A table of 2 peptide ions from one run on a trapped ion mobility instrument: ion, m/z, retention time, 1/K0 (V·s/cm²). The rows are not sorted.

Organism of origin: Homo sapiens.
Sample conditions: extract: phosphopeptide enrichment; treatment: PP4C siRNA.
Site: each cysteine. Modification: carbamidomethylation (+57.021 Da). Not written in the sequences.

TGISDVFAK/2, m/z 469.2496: 26.5 min, 1/K0 0.800
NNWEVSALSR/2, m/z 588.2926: 26.4 min, 1/K0 0.873